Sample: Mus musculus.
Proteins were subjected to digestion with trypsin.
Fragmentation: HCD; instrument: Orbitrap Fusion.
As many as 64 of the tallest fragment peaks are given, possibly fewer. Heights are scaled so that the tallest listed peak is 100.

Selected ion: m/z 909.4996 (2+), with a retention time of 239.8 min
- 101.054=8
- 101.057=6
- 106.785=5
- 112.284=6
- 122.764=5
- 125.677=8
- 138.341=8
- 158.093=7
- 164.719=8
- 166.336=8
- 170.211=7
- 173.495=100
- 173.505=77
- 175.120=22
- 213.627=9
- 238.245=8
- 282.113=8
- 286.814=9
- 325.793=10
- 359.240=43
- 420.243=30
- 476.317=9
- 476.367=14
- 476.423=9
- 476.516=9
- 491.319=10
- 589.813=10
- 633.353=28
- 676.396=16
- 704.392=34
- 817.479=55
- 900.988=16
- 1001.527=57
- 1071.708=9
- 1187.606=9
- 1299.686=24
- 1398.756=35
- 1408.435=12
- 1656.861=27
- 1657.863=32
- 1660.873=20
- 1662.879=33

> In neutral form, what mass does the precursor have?
1816.985 Da, obtained as 2 × (m/z − 1.00728).

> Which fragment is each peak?
175.12 y1 +R, 359.24 y3 +AL, 1001.53 y9, 1299.69 y12 +NAL, 1398.76 y13 +V, 420.24 b1 +(tmtpro)-D, 633.35 b3 +VN, 704.39 b4 +A, 817.48 b5 +L, 158.09 y1-NH3, 491.32 a2, 676.40 a4, 900.99 precursor-NH3(2+)

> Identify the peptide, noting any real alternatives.
(tmtpro)-DVNALPETLSDALR
Assignment confidence: very strong